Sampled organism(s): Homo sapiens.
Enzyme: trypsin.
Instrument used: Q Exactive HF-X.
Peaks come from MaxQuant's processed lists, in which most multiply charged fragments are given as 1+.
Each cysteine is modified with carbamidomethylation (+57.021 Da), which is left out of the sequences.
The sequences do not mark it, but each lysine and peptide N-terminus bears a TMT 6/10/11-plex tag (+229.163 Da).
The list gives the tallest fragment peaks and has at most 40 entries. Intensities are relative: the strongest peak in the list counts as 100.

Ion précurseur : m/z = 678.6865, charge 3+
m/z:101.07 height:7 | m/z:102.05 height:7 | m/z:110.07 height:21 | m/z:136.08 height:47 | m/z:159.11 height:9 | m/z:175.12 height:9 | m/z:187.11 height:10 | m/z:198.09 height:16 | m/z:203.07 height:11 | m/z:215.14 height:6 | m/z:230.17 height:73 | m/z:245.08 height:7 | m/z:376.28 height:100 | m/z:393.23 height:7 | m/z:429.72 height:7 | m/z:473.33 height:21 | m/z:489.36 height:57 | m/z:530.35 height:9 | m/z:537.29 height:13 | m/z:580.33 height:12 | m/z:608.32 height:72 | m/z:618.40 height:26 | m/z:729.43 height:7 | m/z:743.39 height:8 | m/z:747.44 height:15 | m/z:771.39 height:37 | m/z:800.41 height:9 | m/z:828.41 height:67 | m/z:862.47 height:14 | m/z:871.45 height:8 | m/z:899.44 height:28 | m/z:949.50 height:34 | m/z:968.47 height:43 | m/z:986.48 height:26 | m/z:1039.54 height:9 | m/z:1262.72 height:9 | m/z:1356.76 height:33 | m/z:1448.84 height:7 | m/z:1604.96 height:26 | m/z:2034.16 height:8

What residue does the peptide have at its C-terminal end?
Lysine (K)

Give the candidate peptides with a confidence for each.
YSGAYGASVSDEELK
Chance of being right: 99%
Other contenders: n/a

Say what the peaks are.
y1 (376.28) | y2 (489.36) | y3 (618.40) | y4 (747.44) | y5 (862.47) | y6 (949.50) | b1 (393.23) | b3 (537.29) | b4 (608.32) | b5 (771.39) | b6 (828.41) | b7 (899.44) | b8 (986.48) | y4-H2O (729.43) | b8-H2O (968.47) | a4 (580.33) | a5 (743.39) | a6 (800.41) | a7 (871.45) | SV-CO internal (159.11) | SV internal (187.11) | SD internal (203.07) | DE internal (245.08) | immonium E (102.05) | immonium Y (136.08) | cleaved tag (230.17)

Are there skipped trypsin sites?
No missed cleavages.

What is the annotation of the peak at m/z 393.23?
mz=393.23; ion=b1; description=the first residue (Y), charge 1+

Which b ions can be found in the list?
b1, b3, b4, b5, b6, b7 and b8.

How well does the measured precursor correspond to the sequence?
The theoretical value, m/z 678.6859, yields a relative error of +0.9 ppm.